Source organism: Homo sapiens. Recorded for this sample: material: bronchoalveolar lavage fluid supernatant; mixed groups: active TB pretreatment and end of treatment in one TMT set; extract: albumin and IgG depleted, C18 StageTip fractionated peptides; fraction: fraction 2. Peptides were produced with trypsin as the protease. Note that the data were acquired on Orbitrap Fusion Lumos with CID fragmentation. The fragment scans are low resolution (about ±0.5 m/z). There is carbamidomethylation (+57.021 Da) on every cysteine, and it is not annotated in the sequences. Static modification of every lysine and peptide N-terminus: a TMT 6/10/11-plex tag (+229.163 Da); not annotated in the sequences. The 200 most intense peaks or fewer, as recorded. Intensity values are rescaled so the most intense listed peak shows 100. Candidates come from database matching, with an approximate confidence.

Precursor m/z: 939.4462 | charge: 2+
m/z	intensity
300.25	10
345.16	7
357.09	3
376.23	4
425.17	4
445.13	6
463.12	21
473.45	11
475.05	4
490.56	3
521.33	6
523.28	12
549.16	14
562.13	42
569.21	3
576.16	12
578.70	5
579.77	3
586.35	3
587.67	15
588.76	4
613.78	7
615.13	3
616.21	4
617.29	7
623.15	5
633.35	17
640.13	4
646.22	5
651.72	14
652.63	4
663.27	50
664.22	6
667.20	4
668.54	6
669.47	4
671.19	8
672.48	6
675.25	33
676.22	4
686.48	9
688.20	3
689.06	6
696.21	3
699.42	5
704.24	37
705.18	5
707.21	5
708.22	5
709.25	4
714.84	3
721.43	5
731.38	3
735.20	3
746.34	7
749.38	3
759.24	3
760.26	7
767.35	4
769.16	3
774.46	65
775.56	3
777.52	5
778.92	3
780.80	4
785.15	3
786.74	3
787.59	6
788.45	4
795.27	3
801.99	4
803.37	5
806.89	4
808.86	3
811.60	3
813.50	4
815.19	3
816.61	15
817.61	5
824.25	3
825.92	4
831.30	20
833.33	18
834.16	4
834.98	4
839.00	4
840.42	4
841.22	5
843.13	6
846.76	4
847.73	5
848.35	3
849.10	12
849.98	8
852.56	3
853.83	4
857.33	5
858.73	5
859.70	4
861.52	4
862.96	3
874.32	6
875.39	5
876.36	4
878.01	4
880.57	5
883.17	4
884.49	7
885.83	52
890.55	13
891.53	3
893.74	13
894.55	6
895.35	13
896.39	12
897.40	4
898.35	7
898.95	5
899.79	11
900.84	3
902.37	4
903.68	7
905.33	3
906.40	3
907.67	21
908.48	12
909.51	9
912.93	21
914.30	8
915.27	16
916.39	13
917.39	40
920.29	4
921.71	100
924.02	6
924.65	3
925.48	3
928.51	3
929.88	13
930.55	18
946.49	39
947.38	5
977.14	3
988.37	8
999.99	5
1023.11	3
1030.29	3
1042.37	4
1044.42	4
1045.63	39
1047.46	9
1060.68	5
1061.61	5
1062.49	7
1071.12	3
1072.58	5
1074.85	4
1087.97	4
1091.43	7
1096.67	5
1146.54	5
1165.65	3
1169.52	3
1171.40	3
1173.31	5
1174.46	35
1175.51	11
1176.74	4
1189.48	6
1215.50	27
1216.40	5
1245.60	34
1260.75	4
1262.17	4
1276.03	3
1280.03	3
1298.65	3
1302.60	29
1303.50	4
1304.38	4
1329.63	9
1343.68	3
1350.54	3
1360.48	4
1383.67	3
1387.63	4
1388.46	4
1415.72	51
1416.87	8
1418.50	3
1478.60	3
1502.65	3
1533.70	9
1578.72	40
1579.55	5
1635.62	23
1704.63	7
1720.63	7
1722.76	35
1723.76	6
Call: DGFNPADVEAGLYGSH
Confidence in the match: firm
Modified residues: only the fixed ones | Theoretical neutral mass: 1876.8794 Da | Error: -0.9 ppm | Matched intensity: 37% | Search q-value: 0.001 | Source protein: Methanethiol oxidase (SELENBP1, Q13228) | Observed mass: 1876.878 Da | Residues whose order the peaks leave open: G2-F3
Marked peaks:
1415.72	b12
663.27	b4
1578.72	b13
946.49	b7
1045.63	b8
704.24	y7
1174.46	b9
1722.76	b15
1245.60	b10
1302.60	b11
1215.50	y12
1635.62	b14
463.12	y4
831.30	b6
930.55	prec-H2O²⁺
833.33	y8
633.35	y6
549.16	b3
576.16	y5
1175.51	b9 M+1
300.25	y3
1047.46	y10
1533.70	y15
1329.63	y13
1416.87	b12 M+1
345.16	b1
760.26	b5
1723.76	b15 M+1
664.22	b4 M+1
521.33	a3
445.13	y4-H2O
803.37	a6
705.18	y7 M+1
1579.55	b13 M+1
947.38	b7 M+1
646.22	b4-NH3
1216.40	y12 M+1
1303.50	b11 M+1
834.16	y8 M+1